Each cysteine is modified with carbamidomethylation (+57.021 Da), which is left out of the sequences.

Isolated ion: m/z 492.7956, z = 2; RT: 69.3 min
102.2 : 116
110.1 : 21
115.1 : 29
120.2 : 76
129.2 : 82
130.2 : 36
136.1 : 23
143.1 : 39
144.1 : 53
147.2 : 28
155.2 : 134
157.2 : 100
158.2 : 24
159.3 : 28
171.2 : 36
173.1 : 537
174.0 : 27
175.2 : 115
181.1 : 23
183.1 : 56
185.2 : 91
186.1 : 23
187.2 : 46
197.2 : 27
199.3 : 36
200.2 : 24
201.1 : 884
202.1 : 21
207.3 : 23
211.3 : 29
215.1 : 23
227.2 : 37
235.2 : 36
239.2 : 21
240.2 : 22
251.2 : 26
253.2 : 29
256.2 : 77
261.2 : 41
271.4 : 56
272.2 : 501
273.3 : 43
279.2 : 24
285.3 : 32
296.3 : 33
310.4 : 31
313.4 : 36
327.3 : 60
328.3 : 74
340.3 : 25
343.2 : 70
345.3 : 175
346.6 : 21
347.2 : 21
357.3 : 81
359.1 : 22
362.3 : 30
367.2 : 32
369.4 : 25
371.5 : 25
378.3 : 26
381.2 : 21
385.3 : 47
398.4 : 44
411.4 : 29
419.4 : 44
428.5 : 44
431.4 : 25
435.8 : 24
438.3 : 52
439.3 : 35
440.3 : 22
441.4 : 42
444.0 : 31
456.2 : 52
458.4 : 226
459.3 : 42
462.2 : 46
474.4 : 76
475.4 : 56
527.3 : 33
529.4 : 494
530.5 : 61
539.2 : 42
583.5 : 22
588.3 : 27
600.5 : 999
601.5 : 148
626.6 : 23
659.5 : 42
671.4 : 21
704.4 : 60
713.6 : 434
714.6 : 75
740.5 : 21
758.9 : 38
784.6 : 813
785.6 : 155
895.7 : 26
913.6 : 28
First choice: AEALAALGLR
Estimated probability: 99%
Runners-up: -
Mods: none; Precursor mass error: +0.3 ppm; Intensity explained: 69%; Protein match: UDP-N-acetylglucosamine--N-acetylmuramyl-(pentapeptide) pyrophosphoryl-undecaprenol N-acetylglucosamine transferase (murG, Q9RWP0); Residues: 171-180; Protein's organism: Deinococcus radiodurans; Order not fixed by the main ion series: G8-L9
Assigned peaks:
157.2: y1-H2O
173.1: a2
175.2: y1
183.1: b2-H2O
201.1: b2
272.2: b3
327.3: y3-H2O
328.3: y3-NH3
345.3: y3
357.3: a4 or y7++
385.3: b4
438.3: b5-H2O
458.4: y4
459.3: y4 isotope
527.3: b6
529.4: y5
530.5: y5 isotope
583.5: y6-NH3
600.5: y6
601.5: y6 isotope
713.6: y7
714.6: y7 isotope
784.6: y8
785.6: y8 isotope
913.6: y9

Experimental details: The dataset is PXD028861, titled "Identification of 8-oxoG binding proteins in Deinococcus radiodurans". Species sampled: Deinococcus radiodurans R1 = ATCC 13939 = DSM 20539. Experimental condition: strain: R1 (ATCC 13939); material: whole-cell lysate; genotype: wild type; treatment: 8-oxoG-modified RNA bait; medium: TGY; time: harvested at OD600 0.8; extract: RNA affinity pull-down eluate. Digestion protease: trypsin. Fragmentation was done with HCD. Fragment masses are of low resolution, good to about 0.5 m/z.